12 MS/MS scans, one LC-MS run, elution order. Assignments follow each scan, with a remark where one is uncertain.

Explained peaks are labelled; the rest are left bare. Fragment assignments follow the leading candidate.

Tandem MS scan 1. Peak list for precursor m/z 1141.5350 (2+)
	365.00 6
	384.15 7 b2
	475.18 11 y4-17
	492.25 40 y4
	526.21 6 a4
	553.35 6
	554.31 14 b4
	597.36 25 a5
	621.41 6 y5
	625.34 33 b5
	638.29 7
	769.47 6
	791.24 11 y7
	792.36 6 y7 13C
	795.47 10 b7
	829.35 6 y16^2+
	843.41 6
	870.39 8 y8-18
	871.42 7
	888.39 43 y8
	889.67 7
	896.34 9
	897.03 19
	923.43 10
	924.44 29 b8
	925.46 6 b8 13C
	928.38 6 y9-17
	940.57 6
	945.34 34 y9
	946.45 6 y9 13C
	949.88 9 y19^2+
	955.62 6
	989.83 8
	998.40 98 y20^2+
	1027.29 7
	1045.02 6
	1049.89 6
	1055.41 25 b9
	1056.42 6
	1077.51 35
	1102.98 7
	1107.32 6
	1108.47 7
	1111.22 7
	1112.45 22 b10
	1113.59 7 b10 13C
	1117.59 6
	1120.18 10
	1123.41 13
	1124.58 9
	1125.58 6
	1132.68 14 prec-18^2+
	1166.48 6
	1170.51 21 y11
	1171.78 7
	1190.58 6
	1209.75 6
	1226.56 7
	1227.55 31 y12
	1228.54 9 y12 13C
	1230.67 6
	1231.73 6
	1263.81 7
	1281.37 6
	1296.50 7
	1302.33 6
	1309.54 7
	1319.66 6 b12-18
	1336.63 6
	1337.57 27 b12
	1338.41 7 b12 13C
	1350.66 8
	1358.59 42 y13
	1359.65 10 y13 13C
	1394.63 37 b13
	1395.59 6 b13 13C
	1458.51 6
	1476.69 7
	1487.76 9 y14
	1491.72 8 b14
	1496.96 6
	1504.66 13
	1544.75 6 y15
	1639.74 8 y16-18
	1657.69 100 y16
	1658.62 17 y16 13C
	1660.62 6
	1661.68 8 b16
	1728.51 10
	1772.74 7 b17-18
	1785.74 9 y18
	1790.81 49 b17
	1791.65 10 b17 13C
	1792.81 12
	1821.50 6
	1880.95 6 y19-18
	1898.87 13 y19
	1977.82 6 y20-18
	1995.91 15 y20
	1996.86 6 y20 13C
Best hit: [TMT6plex]-GPP[Oxidation]GAP[Oxidation]GEMGPQGPP[Oxidation]GEP[Oxidation]GFR
Confidence: 75%

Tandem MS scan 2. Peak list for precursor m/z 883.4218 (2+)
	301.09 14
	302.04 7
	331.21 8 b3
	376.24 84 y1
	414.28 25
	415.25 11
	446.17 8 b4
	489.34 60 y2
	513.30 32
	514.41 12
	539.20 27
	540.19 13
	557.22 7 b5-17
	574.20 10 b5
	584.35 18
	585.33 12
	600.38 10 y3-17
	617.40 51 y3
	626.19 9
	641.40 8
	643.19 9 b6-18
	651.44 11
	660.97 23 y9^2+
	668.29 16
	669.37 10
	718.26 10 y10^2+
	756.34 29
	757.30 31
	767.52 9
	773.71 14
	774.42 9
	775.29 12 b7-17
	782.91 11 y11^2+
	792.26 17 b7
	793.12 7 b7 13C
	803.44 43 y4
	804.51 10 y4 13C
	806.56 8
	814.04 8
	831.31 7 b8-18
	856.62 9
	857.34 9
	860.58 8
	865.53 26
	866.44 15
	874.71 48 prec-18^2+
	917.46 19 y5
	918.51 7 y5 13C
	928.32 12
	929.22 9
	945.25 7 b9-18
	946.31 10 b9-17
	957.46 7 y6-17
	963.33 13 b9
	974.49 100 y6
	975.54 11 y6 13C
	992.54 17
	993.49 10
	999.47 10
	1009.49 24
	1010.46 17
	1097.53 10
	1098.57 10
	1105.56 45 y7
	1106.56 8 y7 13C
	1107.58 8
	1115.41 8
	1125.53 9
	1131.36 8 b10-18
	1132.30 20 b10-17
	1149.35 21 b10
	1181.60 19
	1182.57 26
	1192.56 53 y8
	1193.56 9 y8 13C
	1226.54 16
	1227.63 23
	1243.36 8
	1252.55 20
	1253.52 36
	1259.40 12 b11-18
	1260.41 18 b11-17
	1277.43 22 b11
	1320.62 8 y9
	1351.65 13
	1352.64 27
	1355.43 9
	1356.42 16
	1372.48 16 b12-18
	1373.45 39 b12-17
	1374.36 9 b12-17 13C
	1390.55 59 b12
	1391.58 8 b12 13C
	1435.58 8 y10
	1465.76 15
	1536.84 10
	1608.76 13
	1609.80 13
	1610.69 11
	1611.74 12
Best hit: SNEDQSMGNWQIK[TMT6plex]
Confidence: 99%
Elemental formula: C71[13C]4H117N20[15N]O26S | Mass error: -0.8 ppm | From protein: Prelamin-A/C (LMNA, P02545) | Residues: 458-470 | Residues the ladder does not order: S1-N2

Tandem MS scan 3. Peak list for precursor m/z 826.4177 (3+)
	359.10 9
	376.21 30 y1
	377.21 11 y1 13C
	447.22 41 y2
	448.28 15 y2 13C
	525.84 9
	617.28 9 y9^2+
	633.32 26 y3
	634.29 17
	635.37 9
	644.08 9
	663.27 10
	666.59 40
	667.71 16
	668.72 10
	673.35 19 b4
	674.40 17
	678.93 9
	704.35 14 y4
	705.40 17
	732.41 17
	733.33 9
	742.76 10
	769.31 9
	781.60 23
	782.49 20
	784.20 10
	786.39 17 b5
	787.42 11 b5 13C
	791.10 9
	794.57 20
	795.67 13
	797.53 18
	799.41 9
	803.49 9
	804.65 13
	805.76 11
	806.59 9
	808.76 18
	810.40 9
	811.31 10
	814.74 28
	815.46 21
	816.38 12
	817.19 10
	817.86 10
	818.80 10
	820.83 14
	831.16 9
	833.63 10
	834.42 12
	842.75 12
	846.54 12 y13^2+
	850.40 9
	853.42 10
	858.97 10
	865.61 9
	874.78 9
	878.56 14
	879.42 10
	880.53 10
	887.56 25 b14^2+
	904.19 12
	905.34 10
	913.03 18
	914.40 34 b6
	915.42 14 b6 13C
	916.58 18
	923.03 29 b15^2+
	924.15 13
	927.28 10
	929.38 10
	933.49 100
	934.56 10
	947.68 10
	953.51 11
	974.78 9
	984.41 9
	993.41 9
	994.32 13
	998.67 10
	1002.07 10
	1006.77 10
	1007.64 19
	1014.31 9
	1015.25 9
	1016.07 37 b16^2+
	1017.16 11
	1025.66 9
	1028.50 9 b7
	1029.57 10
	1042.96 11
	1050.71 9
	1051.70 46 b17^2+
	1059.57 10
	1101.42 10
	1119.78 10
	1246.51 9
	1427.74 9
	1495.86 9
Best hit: [TMT6plex]-DQTVIQNTDGN[Deamidated]NNEAWAK[TMT6plex]
Confidence: 30%
Not ruled out: [TMT6plex]-DQTVIQNTDGNN[Deamidated]NEAWAK[TMT6plex] [25%]; [TMT6plex]-DQTVIQN[Deamidated]TDGNNNEAWAK[TMT6plex] [20%]; [TMT6plex]-DQTVIQ[Deamidated]NTDGNNNEAWAK[TMT6plex] [10%]
The peaks do not settle the modification site.
From protein: Serotransferrin (TF, Q29443) | Residues: 561-578

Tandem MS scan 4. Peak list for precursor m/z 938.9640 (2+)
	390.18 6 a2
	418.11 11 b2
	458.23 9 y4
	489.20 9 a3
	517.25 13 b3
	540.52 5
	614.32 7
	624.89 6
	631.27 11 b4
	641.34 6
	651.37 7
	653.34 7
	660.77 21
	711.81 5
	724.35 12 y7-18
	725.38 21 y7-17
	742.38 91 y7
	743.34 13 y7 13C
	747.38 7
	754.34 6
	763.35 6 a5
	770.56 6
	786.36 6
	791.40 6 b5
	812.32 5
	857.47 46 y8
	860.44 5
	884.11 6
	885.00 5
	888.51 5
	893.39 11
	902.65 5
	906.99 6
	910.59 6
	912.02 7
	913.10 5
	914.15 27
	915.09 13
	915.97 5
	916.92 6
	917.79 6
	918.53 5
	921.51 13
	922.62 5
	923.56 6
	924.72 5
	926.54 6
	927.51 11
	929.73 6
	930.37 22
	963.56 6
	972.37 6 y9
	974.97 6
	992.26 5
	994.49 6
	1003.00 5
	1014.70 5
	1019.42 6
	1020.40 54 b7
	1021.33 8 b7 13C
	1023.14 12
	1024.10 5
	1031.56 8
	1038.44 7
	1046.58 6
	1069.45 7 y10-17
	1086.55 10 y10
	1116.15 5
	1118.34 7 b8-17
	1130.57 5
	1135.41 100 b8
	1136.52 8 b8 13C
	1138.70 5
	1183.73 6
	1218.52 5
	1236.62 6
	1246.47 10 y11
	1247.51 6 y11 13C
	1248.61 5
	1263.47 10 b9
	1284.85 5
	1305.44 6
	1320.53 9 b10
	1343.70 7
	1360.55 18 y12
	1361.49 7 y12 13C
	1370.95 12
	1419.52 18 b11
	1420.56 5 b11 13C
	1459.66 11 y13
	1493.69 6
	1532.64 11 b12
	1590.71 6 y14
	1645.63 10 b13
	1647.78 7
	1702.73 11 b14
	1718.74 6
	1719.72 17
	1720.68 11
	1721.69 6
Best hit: [TMT6plex]-GMVNC[Carbamidomethyl]NDDQGVLLGR
Confidence: 99%
Elemental formula: C73[13C]4H130N23[15N]O26S2 | Mass error: +0.0 ppm | From protein: Protein-glutamine gamma-glutamyltransferase 2 (TGM2, P21980) | Residues: 226-240 | Peptide ends: one end was not made by the enzyme | Residues the ladder does not order: none

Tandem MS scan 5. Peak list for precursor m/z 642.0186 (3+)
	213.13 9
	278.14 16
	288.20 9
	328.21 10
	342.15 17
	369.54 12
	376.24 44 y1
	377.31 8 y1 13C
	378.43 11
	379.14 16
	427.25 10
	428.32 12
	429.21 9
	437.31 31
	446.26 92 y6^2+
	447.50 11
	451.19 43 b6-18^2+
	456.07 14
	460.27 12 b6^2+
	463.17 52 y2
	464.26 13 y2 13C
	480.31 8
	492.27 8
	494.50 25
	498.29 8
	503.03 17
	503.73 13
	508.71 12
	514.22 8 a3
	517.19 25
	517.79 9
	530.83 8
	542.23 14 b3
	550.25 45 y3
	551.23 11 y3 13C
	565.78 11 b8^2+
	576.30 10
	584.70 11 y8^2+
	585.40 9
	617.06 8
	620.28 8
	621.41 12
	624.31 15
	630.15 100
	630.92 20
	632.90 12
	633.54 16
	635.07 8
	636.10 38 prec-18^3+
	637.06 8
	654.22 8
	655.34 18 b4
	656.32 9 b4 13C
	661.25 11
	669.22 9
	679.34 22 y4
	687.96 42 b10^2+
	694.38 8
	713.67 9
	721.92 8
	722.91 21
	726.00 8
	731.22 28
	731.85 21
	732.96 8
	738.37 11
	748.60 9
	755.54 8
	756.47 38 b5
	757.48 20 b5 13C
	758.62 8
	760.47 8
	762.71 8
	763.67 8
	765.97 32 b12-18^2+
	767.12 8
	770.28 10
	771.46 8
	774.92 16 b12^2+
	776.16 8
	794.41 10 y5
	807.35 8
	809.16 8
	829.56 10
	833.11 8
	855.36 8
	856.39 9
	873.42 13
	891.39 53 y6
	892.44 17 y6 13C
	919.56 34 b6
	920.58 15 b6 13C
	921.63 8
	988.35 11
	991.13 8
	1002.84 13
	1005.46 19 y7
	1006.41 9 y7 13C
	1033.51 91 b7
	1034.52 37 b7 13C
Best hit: [TMT6plex]-AIQLTYNPDESSK[TMT6plex]
Confidence: 99%
Elemental formula: C79[13C]8H140N18[15N]2O28 | Mass error: -0.8 ppm | From protein: Fibrinogen gamma chain (FGG, P02679) | Residues: 89-101 | Residues the ladder does not order: A1-Q3

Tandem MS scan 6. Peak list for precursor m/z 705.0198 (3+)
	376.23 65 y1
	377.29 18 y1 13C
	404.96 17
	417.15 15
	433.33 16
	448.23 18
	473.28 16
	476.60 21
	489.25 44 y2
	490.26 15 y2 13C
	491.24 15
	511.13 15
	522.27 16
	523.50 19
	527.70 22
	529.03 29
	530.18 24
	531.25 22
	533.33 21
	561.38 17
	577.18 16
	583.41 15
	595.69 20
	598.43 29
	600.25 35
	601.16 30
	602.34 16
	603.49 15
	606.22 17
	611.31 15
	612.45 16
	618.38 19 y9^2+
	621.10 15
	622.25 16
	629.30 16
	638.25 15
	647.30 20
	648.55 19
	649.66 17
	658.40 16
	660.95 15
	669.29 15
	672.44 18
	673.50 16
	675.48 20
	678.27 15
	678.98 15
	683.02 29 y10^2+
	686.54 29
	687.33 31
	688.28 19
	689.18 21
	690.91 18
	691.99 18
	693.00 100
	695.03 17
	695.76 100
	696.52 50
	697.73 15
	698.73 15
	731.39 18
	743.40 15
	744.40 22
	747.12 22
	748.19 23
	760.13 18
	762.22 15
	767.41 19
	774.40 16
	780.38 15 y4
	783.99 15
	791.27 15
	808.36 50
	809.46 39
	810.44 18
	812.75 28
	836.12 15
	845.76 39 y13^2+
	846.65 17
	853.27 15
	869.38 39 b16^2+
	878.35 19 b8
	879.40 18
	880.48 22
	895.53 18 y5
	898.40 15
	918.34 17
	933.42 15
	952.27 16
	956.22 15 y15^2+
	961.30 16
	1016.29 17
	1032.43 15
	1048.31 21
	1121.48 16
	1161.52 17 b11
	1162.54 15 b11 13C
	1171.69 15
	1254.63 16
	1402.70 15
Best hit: TTGYPQTEGLLGDC[Carbamidomethyl]MLK[TMT6plex]
Confidence: 99%
Elemental formula: C88[13C]4H150N21[15N]O30S2 | Mass error: -2.8 ppm | From protein: Endophilin-A3 (SH3GL3, Q99963) | Residues: 83-99 | Residues the ladder does not order: G3-Y4, P5-T7, G9-L11, C14-M15

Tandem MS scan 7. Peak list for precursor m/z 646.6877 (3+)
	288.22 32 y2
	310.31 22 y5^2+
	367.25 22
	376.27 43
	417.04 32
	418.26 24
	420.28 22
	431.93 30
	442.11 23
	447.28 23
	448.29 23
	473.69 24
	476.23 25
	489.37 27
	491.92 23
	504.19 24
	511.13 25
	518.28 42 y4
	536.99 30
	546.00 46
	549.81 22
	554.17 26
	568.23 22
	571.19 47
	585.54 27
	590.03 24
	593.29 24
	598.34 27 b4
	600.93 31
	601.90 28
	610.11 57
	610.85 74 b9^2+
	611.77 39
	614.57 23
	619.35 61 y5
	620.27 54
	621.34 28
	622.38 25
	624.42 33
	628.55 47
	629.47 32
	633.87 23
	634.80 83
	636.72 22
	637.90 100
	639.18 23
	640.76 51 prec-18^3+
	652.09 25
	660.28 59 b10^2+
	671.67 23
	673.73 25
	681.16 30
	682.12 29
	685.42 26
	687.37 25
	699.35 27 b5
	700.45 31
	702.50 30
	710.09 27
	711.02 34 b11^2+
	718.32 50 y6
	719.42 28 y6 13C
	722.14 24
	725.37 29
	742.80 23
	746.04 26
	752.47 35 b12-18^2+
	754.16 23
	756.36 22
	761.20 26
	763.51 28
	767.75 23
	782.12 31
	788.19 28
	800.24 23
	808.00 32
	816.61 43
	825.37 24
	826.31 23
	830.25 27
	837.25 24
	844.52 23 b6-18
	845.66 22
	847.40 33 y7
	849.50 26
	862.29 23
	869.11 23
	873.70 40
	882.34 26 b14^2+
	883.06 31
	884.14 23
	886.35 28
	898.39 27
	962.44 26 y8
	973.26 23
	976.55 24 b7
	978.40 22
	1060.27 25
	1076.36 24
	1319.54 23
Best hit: [TMT6plex]-VAVVTYNN[Deamidated]EVTTEIR
Confidence: 80%
Not ruled out: [TMT6plex]-VAVVTYN[Deamidated]NEVTTEIR [5%]
The peaks do not settle the modification site.
From protein: Collagen alpha-3(VI) chain (COL6A3, P12111) | Residues: 2445-2459

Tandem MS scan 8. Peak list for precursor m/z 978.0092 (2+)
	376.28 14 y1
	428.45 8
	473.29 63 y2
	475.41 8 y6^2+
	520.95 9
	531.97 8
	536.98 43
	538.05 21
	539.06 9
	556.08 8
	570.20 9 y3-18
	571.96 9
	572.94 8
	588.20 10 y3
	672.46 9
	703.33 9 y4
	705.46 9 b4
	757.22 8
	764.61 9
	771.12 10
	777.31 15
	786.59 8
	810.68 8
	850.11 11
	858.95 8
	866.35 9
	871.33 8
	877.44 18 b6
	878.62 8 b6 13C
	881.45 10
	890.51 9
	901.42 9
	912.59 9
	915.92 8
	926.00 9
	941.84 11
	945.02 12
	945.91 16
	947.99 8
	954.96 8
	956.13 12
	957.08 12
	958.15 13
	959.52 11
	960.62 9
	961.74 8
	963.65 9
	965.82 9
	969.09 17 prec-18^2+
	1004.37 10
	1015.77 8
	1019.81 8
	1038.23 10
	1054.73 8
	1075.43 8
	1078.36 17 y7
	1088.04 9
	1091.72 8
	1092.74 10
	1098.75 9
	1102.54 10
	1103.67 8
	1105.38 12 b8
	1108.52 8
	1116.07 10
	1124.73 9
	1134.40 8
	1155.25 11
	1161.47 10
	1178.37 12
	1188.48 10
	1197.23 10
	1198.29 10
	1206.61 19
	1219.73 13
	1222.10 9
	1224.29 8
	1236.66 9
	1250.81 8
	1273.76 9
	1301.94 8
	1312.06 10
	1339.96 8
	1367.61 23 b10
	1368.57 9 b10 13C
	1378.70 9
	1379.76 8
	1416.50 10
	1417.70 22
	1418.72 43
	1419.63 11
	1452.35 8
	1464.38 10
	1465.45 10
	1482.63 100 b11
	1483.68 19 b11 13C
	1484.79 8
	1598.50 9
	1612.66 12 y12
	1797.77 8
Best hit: [TMT6plex]-LNTFGDEVFN[Deamidated]DPK[TMT6plex]
Confidence: 99%
Elemental formula: C83[13C]8H137N17[15N]2O28 | Mass error: -2.6 ppm | From protein: Laminin subunit gamma-1 (LAMC1, P11047) | Residues: 256-268 | Residues the ladder does not order: N2-F4, G5-D6

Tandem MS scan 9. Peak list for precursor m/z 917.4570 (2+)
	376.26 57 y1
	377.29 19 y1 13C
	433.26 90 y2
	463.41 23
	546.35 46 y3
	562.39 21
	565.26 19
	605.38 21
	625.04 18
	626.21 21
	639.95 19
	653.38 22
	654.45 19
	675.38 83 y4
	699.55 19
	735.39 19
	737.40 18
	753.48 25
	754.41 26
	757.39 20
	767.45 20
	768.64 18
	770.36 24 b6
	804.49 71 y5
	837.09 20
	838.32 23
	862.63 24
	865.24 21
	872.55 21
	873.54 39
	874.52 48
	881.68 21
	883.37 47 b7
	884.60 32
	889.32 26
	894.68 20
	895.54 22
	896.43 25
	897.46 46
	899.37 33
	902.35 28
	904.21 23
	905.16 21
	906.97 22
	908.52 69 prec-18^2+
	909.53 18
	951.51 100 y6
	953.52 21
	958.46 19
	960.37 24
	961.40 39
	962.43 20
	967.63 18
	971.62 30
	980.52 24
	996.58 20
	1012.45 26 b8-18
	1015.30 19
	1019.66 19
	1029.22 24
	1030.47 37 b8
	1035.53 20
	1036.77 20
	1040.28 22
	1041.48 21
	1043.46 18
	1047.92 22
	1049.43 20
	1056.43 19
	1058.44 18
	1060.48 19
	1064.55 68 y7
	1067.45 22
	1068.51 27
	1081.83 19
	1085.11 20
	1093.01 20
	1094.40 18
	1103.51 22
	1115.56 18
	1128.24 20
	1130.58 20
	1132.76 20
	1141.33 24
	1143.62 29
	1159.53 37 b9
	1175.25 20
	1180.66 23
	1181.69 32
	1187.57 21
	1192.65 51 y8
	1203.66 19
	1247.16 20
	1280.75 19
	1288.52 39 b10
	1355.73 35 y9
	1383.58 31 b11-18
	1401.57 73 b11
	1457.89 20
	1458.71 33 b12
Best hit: FTDDYQLFEELGK[TMT6plex]
Confidence: 99%
Elemental formula: C82[13C]4H125N16[15N]O27 | Mass error: -2.2 ppm | From protein: Calcium/calmodulin-dependent protein kinase type II subunit gamma (CAMK2G, Q13555) | Residues: 10-22 | Residues the ladder does not order: F1-D4

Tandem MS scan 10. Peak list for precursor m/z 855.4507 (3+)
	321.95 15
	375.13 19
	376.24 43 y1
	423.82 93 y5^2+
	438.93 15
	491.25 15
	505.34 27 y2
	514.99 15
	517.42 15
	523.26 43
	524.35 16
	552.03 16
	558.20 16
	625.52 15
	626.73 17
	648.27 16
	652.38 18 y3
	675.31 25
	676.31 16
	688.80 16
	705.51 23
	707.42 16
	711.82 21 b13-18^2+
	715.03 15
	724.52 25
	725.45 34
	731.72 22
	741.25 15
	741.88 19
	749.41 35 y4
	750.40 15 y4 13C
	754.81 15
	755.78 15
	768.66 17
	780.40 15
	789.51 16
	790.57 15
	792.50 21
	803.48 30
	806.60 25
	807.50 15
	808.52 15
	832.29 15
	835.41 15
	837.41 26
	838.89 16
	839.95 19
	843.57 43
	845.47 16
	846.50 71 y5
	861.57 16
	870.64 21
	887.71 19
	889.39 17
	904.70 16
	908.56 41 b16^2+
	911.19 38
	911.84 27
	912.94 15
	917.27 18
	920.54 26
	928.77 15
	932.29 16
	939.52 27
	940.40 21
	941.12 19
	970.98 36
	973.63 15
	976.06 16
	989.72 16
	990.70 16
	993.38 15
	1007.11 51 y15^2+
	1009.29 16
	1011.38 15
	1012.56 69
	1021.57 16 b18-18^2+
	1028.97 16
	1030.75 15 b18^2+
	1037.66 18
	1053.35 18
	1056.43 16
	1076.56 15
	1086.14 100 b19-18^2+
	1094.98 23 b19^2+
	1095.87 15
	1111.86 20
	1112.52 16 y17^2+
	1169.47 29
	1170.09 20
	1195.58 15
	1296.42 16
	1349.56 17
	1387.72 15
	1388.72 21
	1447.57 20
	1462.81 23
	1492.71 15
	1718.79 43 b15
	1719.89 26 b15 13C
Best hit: IIDPLPPIDHSEIDYPPFEK[TMT6plex]
Confidence: 99%
Elemental formula: C118[13C]4H183N24[15N]O35 | Mass error: -4.3 ppm | From protein: ATP-dependent RNA helicase DDX42 (DDX42, Q86XP3) | Residues: 196-215 | Residues the ladder does not order: I1-D3, P4-L5, P6-Y15

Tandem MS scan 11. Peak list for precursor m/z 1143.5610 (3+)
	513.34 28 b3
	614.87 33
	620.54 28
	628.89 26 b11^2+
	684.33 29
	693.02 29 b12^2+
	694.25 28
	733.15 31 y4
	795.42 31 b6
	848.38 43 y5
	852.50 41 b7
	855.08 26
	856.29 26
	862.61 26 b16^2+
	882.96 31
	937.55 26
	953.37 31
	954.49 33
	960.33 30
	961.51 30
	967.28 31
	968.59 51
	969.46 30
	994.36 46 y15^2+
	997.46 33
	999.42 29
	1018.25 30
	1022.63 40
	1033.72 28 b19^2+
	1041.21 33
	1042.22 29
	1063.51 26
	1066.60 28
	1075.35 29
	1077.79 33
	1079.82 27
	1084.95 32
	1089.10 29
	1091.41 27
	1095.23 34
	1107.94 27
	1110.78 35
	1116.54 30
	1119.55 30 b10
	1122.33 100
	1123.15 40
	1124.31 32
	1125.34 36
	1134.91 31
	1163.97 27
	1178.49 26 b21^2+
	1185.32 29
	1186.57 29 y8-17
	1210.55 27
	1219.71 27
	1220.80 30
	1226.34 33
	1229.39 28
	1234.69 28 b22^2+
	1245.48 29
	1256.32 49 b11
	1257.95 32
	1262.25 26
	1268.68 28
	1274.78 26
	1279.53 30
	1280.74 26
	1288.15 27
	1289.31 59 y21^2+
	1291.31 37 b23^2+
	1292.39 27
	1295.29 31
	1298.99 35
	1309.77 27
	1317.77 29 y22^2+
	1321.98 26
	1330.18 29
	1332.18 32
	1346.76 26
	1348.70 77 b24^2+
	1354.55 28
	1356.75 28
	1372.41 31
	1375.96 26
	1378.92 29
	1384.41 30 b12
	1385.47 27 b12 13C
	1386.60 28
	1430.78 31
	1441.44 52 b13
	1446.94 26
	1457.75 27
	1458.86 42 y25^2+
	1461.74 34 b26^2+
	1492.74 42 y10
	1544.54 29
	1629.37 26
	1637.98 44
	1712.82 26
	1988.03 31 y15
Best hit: [TMT6plex]-GPEGPQGPP[Oxidation]GHQGP[Oxidation]P[Oxidation]GPDEC[Carbamidomethyl]EILDIIMK[TMT6plex]
Confidence: 35%
Not ruled out: [TMT6plex]-GPEGPQGPP[Oxidation]GHQGPP[Oxidation]GP[Oxidation]DEC[Carbamidomethyl]EILDIIMK[TMT6plex] [30%]
The peaks do not settle the modification site.

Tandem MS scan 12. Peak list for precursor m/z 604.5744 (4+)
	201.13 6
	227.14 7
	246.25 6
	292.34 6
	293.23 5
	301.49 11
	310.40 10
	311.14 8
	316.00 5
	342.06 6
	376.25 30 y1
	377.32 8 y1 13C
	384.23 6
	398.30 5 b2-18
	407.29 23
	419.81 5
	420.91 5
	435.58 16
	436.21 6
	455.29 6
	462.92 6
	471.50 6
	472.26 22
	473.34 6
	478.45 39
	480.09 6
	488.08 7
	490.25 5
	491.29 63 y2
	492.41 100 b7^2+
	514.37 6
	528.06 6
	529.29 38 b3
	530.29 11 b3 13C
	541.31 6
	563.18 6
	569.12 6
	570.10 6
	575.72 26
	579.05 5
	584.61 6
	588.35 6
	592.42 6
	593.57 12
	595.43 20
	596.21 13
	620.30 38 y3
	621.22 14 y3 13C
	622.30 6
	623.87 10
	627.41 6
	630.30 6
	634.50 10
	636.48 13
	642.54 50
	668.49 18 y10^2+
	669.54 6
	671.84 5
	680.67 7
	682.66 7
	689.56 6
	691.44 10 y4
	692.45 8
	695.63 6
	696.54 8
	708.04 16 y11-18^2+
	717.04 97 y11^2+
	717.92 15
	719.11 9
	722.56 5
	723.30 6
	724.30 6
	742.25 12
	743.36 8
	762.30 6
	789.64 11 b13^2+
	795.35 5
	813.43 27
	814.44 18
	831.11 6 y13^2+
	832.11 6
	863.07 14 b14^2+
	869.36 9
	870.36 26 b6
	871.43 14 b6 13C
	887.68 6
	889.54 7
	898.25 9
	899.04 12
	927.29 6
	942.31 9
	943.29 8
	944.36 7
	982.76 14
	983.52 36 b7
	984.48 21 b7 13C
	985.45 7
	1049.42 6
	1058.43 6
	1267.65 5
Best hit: [TMT6plex]-DAIPEN[Deamidated]LPPLTADFAEDK[TMT6plex]
Confidence: 90%
Elemental formula: C103[13C]8H173N21[15N]2O36 | Mass error: +2.6 ppm | From protein: Albumin (ALB, P02769) | Residues: 319-336 | Residues the ladder does not order: D1-I3, P4-E5, P9-D13

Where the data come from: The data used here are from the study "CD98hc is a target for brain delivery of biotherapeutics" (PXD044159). The biological material was derived from Homo sapiens. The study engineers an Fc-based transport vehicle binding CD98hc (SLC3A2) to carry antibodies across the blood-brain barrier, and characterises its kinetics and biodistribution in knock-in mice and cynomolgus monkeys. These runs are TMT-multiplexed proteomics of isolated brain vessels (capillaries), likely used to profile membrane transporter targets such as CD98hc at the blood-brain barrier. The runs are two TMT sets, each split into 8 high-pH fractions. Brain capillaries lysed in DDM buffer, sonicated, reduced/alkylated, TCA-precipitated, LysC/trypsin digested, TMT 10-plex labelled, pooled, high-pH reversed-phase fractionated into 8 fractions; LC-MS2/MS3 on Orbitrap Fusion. Cleavage enzyme: trypsin. Fragmentation by CID; spectra measured on Orbitrap Fusion. MS2 resolution: low (0.5 m/z tolerance).